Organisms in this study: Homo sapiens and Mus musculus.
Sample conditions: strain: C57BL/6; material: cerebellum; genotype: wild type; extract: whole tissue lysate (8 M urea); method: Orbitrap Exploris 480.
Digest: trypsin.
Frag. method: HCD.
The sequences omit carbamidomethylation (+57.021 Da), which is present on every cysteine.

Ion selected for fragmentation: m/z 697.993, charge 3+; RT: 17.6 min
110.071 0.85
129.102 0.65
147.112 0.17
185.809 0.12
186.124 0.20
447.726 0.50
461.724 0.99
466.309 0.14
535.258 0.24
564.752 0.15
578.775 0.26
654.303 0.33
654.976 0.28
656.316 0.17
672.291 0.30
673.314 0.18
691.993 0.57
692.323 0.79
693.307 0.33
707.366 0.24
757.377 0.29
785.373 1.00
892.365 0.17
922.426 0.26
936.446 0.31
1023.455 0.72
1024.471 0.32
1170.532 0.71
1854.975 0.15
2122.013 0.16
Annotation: 110.07 imm(H), 129.10 y1-H2O, 147.11 y1, 186.12 GK internal, 461.72 b7^2+, 535.26 b8^2+, 578.78 b9^2+, 654.30 y12^2+, 654.98 y17^3+, 672.29 b5, 691.99 prec-H2O^3+, 692.32 prec-NH3^3+, 693.31 b11^2+, 707.37 y7, 757.38 a6, 785.37 b6, 922.43 b7, 936.45 y9, 1023.46 y10, 1170.53 y11
Putative peptide: EREEQIHFSNDSNSSGKK [high]
Mods: none; Molecular formula: C85H134N28O34; Matched intensity: 82%; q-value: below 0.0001; Precursor neutral mass: 2090.957 Da; Residues the ladder does not order: R2-Q5, N10-D11, S12-K17